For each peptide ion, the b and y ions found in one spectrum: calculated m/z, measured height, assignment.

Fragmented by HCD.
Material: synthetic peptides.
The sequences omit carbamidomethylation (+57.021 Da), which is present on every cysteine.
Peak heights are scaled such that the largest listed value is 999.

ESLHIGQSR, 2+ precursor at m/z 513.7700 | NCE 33
175.119	81	y1
217.082	65	b2
262.151	44	y2
349.191	627	y6 2+
390.210	41	y3
405.733	110	y7 2+
447.231	999	y4
467.225	225	b4
560.315	889	y5
580.309	53	b5
637.330	13	b6
697.374	454	y6
810.458	67	y7
852.421	8	b8
897.490	16	y8

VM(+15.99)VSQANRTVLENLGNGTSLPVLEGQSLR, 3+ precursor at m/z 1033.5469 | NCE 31
175.119	86	y1
247.111	180	b2
288.203	15	y2
346.180	58	b3
375.235	31	y3
433.212	16	b4
499.785	73	y9 2+
502.253	37	b9 2+
551.787	33	b10 2+
560.315	174	y5
608.329	17	b11 2+
632.307	18	b6
672.851	29	b12 2+
689.358	126	y6
729.872	27	b13 2+
786.414	36	b14 2+
802.442	175	y7
900.457	24	b17 2+
998.563	999	y9
1003.499	40	b9
1099.565	13	b21 2+
1102.567	112	b10
1111.647	104	y10
1198.679	186	y11
1215.651	75	b11
1270.163	18	b24 2+
1299.727	63	y12
1344.694	85	b12
1356.748	92	y13
1426.765	38	y27 2+
1458.737	43	b13
1470.791	32	y14
1527.812	104	y15
1571.821	32	b14
1628.842	17	b15

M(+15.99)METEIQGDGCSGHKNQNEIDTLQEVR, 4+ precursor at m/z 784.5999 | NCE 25
175.119	274	y1
274.187	226	y2
279.083	607	b2
403.230	143	y3
408.126	277	b3
487.269	100	y8 2+
509.173	120	b4
531.289	399	y4
638.216	277	b5
644.373	122	y5
695.664	461	y18 3+
721.623	178	b19 3+
745.420	267	y6
751.300	210	b6
753.014	160	y20 3+
759.317	104	b20 3+
795.700	301	y21 3+
797.660	198	b21 3+
833.394	357	y22 3+
860.447	877	y7
862.440	282	y14 2+
876.409	254	y23 3+
879.359	145	b7
890.950	118	y15 2+
910.091	513	y24 3+
934.466	257	y16 2+
953.105	999	y25 3+
973.531	415	y8
1042.993	397	y18 2+
1102.574	95	y9
1216.617	114	y10